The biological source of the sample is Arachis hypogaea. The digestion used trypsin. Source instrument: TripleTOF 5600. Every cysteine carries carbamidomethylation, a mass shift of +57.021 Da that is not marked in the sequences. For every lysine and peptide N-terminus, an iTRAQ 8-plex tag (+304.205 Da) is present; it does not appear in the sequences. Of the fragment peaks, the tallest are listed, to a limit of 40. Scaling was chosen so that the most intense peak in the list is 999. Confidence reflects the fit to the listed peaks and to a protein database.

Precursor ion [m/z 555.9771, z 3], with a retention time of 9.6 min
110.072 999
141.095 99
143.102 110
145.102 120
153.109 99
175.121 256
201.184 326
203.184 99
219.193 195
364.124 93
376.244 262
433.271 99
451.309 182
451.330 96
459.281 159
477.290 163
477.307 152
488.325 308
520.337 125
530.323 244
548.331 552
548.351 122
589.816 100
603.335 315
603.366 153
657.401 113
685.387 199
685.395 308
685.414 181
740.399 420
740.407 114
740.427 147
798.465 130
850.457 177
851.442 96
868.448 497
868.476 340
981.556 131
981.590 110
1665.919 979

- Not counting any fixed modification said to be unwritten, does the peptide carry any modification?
  No, nothing to report.

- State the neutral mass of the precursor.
  A neutral mass of 1664.909 Da follows from (m/z − 1.00728) × 3.

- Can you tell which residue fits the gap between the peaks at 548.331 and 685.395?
  Difference 137.064, in line with histidine (H) (residue mass 137.059).

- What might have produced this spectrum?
  ATAHIQHDLSIR
Assignment confidence: 0.99

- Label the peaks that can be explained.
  {"imm H": 110.072, "y1": 175.121, "b1": 376.244, "b2-H2O": 459.281, "b2": 477.290, "y4": 488.325, "a3": 520.337, "b3-H2O": 530.323, "b3": 548.331, "b8++": 589.816, "y5": 603.335, "a4": 657.401, "b4": 685.395, "y6": 740.407, "b5": 798.465, "y7-H2O": 850.457, "y7-NH3": 851.442, "y7": 868.476, "y8": 981.556}

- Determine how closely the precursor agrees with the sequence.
  m/z (calc) = 555.9828; error = -10.2 ppm.